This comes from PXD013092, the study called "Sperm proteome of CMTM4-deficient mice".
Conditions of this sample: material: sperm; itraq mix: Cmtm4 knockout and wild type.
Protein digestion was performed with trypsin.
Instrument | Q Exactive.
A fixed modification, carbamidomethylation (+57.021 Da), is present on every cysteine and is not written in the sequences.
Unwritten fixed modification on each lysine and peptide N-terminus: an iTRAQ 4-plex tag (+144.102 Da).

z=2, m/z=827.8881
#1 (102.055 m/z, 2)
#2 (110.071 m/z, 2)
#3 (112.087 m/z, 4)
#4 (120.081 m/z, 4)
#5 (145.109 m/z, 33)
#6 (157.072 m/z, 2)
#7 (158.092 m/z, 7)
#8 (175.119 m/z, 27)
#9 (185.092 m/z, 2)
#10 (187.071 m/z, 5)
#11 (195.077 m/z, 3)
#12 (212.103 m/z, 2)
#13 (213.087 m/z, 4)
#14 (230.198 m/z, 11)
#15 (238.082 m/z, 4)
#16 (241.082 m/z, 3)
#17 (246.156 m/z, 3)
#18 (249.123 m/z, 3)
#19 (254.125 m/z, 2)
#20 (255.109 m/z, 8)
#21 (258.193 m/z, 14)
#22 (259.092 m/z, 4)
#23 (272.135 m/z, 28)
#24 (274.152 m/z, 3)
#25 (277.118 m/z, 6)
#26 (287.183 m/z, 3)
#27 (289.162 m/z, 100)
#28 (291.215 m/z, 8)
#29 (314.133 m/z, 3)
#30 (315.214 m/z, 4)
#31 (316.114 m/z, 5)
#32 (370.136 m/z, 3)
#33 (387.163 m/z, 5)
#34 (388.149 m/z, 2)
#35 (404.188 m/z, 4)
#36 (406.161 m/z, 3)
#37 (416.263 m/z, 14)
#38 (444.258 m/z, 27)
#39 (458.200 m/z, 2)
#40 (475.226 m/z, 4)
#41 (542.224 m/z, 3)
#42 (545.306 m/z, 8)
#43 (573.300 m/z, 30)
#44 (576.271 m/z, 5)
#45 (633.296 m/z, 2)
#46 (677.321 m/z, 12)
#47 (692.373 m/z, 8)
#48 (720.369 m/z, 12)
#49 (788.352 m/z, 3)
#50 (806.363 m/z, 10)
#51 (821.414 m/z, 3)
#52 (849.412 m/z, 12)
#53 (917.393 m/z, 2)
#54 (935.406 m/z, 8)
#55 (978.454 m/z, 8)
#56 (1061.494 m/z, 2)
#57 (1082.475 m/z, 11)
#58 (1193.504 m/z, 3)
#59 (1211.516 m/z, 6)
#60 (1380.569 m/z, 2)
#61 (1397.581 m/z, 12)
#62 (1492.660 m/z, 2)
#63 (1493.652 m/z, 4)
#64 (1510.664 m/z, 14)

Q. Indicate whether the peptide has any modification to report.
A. No, none.

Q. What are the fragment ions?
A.
Imm-E	102.055
Imm-R-17	112.087
Imm-F	120.081
whole tag	145.109
y1-17	158.092
y1	175.119
internal GE	187.071
a1	230.198
internal EE-18	241.082
internal EF-28	249.123
b1	258.193
internal EE	259.092
y2-17	272.135
internal EF	277.118
y2	289.162
b2	315.214
internal GEE	316.114
y3-17	387.163
internal EEF-18	388.149
y3	404.188
internal EEF	406.161
a3	416.263
b3	444.258
y4-17	458.200
y4	475.226
a4	545.306
b4	573.300
y5	576.271
y6	677.321
a5	692.373
b5	720.369
y7-18	788.352
y7	806.363
a6	821.414
b6	849.412
y8-18	917.393
y8	935.406
b7	978.454
b8-18	1061.494
y9	1082.475
y10-18	1193.504
y10	1211.516
y12	1397.581

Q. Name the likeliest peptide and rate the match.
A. LGEEFEETTADNR
Probability: 0.99

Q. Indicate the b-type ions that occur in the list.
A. b1, b2, b3, b4, b5, b6 and b7.